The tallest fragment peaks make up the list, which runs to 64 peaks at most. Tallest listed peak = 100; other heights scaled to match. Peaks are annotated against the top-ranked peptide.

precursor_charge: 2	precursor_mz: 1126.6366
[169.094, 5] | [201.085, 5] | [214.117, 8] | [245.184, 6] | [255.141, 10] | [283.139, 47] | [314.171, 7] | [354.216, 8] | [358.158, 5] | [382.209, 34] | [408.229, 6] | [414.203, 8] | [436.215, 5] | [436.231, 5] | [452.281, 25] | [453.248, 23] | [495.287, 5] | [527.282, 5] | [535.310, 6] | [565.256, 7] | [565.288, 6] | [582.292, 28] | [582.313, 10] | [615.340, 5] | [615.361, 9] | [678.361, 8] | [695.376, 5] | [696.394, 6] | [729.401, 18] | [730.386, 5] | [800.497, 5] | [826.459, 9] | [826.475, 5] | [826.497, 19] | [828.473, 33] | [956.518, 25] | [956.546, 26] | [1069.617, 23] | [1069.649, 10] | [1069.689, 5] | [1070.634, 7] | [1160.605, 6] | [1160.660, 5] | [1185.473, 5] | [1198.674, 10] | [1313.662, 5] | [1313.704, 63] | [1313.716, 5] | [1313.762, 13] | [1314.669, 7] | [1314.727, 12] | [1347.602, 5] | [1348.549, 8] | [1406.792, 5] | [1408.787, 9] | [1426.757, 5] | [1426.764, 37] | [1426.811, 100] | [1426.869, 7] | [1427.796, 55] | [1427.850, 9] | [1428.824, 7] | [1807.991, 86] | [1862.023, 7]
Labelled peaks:
245.184  y2 +LL
826.475  y8
452.281  b1 +[+304.2054]-F
615.340  b2 +Y
729.401  b3 +N
956.518  b5 +VQ
1069.617  b6 +I
1313.662  b8 +ED
1426.757  b9 +L
First choice: [+304.2054]-FYNVQIEDLPANVAELL (0.90)
Neutral mass: 2251.259 Da

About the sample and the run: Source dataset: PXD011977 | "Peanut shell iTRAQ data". Species: Arachis hypogaea. Recorded for this sample: run type: fraction series; material: shell; extract: high-pH reversed-phase peptide fraction; itraq channels: mixed treatment conditions. The peptides come from proteins digested with trypsin. MS/MS acquired on TripleTOF 5600.